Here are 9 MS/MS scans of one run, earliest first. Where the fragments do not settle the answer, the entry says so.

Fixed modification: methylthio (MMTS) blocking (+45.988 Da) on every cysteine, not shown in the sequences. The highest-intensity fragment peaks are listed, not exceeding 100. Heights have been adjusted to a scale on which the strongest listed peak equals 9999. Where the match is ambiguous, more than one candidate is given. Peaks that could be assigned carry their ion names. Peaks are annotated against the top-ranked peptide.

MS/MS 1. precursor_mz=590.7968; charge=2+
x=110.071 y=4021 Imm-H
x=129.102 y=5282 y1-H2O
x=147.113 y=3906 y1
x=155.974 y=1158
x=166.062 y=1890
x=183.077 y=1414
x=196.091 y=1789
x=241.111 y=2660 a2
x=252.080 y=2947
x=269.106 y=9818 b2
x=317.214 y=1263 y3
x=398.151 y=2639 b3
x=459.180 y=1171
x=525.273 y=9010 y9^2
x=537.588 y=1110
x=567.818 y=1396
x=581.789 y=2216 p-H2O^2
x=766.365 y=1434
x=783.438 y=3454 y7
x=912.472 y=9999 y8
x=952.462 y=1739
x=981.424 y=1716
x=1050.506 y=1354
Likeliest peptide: MHETVHEGLK
Confidence in the match: good, 85%
Bonds covered: 5 of 9
Source protein: Protein O-glucosyltransferase 3 (Poglut3, Q566E5)
Residues the ladder does not order: T4-E7, G8-L9

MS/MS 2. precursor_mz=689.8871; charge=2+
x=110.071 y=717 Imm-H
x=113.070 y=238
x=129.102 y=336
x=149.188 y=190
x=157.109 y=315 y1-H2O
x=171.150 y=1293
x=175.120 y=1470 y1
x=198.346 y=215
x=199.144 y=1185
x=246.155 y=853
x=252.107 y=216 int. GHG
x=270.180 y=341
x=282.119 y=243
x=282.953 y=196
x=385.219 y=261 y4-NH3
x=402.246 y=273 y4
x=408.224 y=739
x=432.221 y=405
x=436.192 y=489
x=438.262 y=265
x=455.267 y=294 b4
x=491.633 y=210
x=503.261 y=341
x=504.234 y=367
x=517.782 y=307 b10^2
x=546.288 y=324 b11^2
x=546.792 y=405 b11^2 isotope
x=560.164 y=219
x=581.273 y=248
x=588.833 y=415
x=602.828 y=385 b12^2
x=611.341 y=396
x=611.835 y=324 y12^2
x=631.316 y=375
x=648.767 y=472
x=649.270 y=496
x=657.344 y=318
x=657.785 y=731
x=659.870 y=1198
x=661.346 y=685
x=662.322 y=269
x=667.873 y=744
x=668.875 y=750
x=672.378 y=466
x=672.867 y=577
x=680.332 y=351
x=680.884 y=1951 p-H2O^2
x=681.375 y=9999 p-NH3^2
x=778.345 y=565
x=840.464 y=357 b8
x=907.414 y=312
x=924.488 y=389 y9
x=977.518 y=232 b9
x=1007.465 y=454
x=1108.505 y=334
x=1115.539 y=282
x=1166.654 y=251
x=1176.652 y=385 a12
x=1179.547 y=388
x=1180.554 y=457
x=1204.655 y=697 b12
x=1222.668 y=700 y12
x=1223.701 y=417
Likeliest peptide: RGLQQVTGHGGLR
Confidence in the match: fair, 65%

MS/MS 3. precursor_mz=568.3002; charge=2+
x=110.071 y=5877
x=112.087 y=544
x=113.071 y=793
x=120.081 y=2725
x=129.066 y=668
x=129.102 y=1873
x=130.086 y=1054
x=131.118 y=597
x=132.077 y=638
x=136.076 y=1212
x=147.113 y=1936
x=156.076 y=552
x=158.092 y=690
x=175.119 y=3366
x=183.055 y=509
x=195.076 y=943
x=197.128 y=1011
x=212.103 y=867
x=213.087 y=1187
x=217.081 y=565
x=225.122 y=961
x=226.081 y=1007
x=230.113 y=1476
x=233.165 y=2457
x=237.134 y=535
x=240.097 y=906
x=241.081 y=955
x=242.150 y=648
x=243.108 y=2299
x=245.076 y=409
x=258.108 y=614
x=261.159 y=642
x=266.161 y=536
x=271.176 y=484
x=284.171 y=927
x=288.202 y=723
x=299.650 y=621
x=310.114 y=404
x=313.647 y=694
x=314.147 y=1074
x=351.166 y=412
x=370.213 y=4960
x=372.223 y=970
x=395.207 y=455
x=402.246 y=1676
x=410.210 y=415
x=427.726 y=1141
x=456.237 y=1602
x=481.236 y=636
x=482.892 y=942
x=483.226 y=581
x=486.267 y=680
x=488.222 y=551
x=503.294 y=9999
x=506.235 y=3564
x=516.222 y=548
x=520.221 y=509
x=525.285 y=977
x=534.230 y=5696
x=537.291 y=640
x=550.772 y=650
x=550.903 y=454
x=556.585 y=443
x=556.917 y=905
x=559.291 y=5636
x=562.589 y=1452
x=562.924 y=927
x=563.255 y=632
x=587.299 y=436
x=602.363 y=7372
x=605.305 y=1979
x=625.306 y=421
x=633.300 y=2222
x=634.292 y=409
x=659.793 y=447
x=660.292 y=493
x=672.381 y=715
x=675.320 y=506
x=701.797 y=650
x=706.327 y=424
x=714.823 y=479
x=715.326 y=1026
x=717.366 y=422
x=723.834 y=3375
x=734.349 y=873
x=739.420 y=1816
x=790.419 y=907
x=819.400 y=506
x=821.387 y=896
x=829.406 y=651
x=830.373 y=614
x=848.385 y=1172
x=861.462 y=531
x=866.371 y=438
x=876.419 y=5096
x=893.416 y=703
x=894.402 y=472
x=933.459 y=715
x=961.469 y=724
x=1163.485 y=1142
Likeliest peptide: unidentified

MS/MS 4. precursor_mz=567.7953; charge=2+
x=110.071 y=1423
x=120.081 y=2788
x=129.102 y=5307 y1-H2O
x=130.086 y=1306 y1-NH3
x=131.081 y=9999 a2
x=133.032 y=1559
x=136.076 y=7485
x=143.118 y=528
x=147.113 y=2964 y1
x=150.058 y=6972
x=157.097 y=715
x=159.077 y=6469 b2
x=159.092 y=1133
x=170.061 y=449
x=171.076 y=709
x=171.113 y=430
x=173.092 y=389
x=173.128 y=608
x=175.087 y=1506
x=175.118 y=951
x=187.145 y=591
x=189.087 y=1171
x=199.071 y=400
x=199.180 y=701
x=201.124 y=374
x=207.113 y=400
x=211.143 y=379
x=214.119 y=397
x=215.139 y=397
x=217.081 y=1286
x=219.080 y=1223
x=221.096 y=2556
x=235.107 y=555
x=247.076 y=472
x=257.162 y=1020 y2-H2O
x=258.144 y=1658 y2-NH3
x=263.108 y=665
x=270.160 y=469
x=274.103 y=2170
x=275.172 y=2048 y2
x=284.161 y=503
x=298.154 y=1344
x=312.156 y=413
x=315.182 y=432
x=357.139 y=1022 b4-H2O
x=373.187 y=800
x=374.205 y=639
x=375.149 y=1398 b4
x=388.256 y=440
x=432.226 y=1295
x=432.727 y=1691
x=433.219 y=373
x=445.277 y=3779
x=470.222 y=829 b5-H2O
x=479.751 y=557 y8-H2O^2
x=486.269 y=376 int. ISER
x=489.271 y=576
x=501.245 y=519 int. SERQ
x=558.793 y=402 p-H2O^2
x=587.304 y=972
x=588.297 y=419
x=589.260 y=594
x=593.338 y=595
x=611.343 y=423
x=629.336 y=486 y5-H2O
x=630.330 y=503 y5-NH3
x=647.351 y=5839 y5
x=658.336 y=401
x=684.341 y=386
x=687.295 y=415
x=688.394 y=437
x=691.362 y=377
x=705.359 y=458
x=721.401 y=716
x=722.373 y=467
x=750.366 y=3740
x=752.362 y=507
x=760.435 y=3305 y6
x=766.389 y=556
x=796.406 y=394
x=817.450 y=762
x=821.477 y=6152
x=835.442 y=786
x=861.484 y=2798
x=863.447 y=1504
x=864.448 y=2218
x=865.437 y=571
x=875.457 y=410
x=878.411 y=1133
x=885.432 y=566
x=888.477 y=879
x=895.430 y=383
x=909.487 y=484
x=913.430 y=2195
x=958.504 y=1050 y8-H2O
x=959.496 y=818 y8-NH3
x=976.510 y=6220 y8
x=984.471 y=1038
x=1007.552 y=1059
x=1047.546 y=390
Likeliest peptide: GTESISERQK
Confidence in the match: tentative, 45%
Lower-ranked matches: GETSISERQK [speculative, 5%]
Two adjacent residues could be the other way round.

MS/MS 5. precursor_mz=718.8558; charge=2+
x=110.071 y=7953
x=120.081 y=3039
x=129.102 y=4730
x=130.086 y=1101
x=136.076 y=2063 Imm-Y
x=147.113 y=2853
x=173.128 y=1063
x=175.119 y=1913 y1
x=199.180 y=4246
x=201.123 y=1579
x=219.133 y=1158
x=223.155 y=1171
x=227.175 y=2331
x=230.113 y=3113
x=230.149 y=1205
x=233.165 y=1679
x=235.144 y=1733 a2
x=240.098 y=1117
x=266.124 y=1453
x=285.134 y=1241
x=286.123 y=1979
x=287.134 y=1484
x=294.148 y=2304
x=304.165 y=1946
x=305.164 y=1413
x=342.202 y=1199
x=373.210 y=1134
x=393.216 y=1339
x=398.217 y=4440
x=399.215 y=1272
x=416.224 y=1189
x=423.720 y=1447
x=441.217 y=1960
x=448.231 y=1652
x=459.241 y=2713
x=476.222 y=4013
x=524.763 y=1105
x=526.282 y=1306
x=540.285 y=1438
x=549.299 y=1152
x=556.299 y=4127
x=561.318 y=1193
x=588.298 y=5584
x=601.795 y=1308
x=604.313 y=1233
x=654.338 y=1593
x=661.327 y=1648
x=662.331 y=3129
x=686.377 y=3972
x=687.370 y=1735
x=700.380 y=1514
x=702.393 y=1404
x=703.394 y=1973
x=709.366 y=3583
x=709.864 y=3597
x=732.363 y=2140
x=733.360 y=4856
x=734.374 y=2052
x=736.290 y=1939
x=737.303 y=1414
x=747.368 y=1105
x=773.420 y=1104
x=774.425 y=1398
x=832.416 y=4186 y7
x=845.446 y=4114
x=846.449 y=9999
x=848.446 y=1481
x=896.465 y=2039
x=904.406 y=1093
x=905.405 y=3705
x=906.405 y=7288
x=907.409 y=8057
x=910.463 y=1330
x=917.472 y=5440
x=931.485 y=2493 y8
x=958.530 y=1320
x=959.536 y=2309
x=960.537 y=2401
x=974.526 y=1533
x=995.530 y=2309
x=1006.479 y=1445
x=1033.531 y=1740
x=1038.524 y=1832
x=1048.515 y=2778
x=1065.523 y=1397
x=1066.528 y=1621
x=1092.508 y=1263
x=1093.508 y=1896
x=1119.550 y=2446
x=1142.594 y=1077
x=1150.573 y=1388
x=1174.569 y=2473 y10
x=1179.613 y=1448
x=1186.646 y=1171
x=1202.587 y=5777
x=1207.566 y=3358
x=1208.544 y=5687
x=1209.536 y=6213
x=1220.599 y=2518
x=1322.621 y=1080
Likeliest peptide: VYDQVVEDLNSR
Confidence in the match: good, 90%
Bonds covered: 4 of 11
Source protein: RNA polymerase II subunit A C-terminal domain phosphatase SSU72 (Ssu72, Q4KLK9)
Residues the ladder does not order: V1-Y2, D3-Q4, V6-S11
Likely also present: IFHQQLEVFM[Oxidation]K, charge 2, m/z 718.38; its peaks: 147.113 y1, 294.148 y2, 398.217 b3, 441.217 y3, 540.285 y4, 654.338 b5, 896.465 b7, 995.530 b8, 1038.524 y8, 1142.594 b9

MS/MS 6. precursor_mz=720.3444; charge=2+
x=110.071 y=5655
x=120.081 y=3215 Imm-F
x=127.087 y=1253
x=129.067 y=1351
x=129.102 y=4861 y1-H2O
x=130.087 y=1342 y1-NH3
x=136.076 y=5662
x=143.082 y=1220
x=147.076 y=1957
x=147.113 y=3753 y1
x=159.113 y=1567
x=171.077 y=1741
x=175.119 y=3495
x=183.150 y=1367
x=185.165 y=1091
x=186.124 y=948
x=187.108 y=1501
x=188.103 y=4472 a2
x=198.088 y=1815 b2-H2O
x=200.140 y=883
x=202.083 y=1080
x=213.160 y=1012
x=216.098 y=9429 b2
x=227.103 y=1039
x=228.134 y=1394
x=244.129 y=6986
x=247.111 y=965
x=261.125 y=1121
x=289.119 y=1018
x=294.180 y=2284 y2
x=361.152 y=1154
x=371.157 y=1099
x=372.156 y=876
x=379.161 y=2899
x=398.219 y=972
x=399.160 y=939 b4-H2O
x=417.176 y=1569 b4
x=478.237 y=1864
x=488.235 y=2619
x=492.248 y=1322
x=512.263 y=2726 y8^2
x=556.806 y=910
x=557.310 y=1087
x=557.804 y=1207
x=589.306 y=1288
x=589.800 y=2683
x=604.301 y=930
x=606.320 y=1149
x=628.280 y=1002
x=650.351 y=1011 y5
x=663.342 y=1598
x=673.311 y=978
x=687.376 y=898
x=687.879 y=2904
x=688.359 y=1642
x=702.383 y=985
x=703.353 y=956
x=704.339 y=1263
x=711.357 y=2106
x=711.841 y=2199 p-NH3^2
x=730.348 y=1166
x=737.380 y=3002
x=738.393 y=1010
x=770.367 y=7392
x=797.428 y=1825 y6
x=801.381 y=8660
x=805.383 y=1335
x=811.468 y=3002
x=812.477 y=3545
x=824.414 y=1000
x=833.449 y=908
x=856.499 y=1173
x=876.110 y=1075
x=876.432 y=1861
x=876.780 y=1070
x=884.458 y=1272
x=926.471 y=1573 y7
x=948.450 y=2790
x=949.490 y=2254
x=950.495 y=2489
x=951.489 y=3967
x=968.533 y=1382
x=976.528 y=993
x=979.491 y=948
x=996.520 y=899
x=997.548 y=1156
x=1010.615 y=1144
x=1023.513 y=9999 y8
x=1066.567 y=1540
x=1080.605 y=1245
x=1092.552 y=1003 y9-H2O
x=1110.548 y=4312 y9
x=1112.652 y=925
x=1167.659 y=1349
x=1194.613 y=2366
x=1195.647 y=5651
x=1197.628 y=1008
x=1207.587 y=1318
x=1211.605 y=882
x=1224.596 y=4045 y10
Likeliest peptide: NTNSPEFEQVFK
Confidence in the match: firm, 98%
Bonds covered: 8 of 11
Source protein: Coiled-coil and C2 domain-containing protein 1B (Cc2d1b, Q5FVK6)
Residues the ladder does not order: N1-T2, E8-V10

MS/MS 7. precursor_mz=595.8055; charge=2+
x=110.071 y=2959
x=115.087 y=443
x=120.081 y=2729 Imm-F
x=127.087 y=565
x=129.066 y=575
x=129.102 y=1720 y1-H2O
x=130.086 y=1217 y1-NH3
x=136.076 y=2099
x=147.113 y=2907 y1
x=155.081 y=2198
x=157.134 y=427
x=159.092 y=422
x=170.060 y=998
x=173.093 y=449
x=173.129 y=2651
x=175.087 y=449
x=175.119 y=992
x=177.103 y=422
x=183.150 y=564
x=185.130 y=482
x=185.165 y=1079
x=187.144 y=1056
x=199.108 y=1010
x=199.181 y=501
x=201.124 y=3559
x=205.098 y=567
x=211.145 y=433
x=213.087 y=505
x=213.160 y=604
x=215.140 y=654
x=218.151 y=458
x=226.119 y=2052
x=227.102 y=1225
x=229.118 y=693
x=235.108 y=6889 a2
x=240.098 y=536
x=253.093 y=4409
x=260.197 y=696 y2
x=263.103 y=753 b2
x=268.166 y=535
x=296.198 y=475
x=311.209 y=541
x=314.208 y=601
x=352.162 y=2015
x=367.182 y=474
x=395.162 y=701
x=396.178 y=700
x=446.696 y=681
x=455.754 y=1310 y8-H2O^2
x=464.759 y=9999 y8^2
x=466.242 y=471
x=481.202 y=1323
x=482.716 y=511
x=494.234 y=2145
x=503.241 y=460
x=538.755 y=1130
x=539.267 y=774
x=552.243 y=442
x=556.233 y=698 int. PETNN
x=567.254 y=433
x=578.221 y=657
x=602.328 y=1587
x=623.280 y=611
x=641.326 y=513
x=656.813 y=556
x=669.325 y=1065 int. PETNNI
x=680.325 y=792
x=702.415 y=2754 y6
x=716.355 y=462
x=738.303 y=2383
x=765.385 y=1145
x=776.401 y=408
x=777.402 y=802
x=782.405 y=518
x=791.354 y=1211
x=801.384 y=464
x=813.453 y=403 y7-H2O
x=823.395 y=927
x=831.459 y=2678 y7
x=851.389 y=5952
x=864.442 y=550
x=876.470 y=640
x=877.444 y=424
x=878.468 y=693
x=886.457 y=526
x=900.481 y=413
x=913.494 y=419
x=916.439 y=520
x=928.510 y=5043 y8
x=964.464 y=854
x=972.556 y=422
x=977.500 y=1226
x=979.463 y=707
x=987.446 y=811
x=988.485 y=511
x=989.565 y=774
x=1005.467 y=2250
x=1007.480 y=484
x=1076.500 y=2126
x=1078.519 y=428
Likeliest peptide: DFPETNNILK
Confidence in the match: fair, 75%

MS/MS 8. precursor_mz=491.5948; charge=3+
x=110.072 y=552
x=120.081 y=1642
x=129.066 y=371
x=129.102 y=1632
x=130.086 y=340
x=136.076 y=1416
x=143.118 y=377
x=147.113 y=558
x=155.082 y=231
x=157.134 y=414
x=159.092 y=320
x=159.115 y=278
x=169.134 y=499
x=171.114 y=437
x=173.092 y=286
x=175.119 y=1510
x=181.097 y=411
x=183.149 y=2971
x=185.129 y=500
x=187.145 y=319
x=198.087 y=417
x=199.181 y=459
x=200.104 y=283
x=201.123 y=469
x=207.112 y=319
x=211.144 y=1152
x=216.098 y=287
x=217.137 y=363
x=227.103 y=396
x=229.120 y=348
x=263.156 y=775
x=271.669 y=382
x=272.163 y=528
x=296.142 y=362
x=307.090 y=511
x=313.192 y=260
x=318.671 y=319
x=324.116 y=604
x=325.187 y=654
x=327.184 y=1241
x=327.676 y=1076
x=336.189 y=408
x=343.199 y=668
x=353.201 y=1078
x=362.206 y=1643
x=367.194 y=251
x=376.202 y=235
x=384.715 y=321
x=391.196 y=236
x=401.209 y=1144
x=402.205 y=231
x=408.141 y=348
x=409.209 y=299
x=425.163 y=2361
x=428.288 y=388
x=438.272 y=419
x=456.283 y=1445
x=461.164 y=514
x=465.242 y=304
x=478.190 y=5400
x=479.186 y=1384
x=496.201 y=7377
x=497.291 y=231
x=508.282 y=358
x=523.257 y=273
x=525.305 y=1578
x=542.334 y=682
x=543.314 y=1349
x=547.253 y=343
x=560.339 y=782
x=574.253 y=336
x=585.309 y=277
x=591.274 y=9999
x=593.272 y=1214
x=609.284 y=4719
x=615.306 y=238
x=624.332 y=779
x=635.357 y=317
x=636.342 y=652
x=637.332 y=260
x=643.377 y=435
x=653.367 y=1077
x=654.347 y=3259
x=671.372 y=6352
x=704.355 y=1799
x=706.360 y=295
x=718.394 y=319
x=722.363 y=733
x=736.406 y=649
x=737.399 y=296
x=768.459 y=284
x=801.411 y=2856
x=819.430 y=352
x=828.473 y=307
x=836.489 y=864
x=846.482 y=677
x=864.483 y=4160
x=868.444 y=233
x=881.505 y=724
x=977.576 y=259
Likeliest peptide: none found

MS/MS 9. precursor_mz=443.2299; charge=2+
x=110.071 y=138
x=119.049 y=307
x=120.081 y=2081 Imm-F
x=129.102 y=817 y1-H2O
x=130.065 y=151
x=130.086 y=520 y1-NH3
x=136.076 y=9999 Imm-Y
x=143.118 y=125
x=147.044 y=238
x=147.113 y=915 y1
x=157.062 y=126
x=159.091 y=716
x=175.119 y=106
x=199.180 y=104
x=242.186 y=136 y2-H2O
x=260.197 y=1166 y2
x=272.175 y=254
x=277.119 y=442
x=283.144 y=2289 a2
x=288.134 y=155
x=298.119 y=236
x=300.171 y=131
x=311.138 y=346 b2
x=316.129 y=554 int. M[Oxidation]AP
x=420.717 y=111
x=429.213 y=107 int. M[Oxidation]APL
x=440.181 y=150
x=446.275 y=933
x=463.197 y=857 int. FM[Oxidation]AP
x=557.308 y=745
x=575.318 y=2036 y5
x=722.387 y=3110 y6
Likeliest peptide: YFM[Oxidation]APLK
Confidence in the match: fair, 65%

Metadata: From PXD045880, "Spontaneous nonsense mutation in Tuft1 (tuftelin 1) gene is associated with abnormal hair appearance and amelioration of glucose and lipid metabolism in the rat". The sample was taken from Rattus norvegicus. Recorded for this sample: strain: BXH6 recombinant inbred; material: liver; genotype: Tuft1 nonsense mutant. Enzymatic digestion was performed using trypsin. Data were collected with HCD fragmentation on Orbitrap Exploris 480.